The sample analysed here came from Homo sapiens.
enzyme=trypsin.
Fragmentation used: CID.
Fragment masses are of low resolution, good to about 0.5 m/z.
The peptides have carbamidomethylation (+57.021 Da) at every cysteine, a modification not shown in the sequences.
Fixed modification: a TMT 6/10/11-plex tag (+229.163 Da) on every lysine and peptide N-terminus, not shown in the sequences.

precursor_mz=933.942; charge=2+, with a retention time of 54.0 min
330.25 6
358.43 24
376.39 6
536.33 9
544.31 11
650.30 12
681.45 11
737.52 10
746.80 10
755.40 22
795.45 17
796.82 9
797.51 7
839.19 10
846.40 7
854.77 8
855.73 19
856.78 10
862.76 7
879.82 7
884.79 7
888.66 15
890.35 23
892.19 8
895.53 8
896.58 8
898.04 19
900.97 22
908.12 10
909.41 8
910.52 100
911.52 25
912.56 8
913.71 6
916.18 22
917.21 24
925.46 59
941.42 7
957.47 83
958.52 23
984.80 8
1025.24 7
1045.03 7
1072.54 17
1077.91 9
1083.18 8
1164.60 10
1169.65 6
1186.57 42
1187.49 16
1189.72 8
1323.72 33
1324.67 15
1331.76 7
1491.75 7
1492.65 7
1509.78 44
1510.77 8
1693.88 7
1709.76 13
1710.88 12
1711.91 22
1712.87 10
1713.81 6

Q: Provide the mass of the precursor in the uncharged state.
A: 1865.869 Da = 2 × (m/z − 1.00728).

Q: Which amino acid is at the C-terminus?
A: K, lysine.

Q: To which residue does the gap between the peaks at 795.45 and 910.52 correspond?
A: They sit 115.07 apart, and that matches aspartate (D) (residue mass 115.03).

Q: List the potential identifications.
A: QWHNDCFNCK
Probability: 0.99

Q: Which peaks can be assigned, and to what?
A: a(1) = 330.25 | b(1) = 358.43 | y(1) = 376.39 | y(2) = 536.33 | b(2) = 544.31 | y(3) = 650.30 | b(3) = 681.45 | y(9)(2+) = 755.40 | b(4) = 795.45 | y(4) = 797.51 | b(5) = 910.52 | b(5) M+1 = 911.52 | y(5) = 957.47 | y(5) M+1 = 958.52 | y(6) = 1072.54 | y(7)-NH3 = 1169.65 | y(7) = 1186.57 | y(7) M+1 = 1187.49 | y(8) = 1323.72 | y(8) M+1 = 1324.67 | b(8) = 1331.76 | y(9)-NH3 = 1492.65 | y(9) = 1509.78 | y(9) M+1 = 1510.77

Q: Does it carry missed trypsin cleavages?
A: Zero missed sites.

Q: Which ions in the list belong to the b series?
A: b1, b2, b3, b4, b5 and b8.

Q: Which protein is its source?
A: Four and a half LIM domains protein 2 (FHL2, Q14192), residues 243 to 252.